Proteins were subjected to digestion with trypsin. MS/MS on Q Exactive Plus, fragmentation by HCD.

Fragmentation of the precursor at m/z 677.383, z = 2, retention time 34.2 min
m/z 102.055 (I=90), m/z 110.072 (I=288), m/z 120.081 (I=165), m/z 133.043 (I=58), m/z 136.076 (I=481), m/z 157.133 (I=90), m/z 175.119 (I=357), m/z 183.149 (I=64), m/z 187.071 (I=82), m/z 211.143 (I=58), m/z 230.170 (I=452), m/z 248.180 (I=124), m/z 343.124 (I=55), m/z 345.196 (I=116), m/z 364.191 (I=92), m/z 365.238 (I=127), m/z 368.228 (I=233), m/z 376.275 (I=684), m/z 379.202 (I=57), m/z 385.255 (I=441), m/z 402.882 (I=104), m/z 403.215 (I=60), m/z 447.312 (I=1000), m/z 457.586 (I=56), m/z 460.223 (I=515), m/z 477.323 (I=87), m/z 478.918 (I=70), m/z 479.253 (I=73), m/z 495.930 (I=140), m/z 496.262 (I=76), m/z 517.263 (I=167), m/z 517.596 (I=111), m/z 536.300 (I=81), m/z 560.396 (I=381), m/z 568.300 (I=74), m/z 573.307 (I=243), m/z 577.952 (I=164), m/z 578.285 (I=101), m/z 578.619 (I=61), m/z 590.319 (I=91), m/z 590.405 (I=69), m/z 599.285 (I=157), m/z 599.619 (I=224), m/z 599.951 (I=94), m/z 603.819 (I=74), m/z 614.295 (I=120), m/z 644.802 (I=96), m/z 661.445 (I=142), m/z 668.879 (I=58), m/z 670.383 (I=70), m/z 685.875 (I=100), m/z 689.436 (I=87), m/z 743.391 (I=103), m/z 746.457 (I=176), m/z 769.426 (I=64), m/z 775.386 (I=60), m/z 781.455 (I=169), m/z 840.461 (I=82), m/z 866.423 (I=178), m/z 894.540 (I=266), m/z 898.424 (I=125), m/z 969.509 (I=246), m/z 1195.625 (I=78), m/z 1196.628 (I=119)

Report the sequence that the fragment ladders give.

For precursor m/z 677.383 and charge 2+: neutral mass 1352.751 Da.

With water plus a proton (19.018) as the starting point, the y ladder from the C-terminus reads:
y1 175.119: +156.101 = R
y3 385.255: +210.136 = tentatively L/I + P, order unknown
y 781.455: +396.200 = a gap of unknown composition
y 894.540: +113.085 = L/I
Gap from the last y ion to MH+: 459.22 = tentatively D + D, after taking off the terminal +229.16

b ions, from the N-terminus, starting at a proton (1.007):
b1 345.196: +344.189 = D with the terminal +229.16
b2 460.223: +115.027 = D
b3 573.307: +113.084 = L/I
b5 769.426: +196.119 = tentatively P + V, order unknown
b6 840.461: +71.035 = A
b7 969.509: +129.048 = E
Remainder from the last b ion to MH+ minus water: 366.24 = a gap of unknown composition

So far the sequence reads [TMT6plex]-DDL<gap 196.119>AE<gap 210.136>R, with masses in place of the unread parts. L is written for L/I.

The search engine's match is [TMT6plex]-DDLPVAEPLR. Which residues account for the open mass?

The gap of 196.119 is PV, calculated 196.121.
The gap of 210.136 is PL, calculated 210.137.
Peptide mass: 1352.750 Da (calculated).

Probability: 0.99
Fragment matches:
ion	m/z
y1	175.119
y3	385.255
y7	781.455
y8	894.540
b1	345.196
b2	460.223
b3	573.307
b5	769.426
b6	840.461
b7	969.509
y3-NH3	368.228
E immonium	102.055
cleaved tag	230.170